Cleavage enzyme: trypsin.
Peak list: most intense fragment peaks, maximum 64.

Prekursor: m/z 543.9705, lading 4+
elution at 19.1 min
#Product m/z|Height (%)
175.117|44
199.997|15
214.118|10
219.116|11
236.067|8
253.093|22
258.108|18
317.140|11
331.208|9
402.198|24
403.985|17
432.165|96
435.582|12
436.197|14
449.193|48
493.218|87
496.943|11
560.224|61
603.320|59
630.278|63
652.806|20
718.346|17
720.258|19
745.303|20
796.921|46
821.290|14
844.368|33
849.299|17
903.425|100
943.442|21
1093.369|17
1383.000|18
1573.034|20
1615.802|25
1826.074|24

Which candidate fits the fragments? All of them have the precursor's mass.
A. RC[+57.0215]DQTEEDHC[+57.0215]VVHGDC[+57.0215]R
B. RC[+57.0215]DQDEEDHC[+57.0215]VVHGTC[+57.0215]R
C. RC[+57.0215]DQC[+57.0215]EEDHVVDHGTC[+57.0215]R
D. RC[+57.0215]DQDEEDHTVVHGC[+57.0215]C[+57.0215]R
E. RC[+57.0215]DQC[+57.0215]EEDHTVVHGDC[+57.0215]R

Best fit: C
b and y ions matched to peaks: 4 for A, 7 for B, 13 for C, 4 for D and 8 for E.

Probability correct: 0.99
Peaks accounted for: 175.117 -> y1 | 253.093 -> internal DH | 317.140 -> b2 | 432.165 -> b3 | 436.197 -> y3 | 493.218 -> y4 | 560.224 -> b4 | 630.278 -> y5 | 720.258 -> b5 | 745.303 -> y6 | 844.368 -> y7 | 849.299 -> b6 | 943.442 -> y8 | 1093.369 -> b8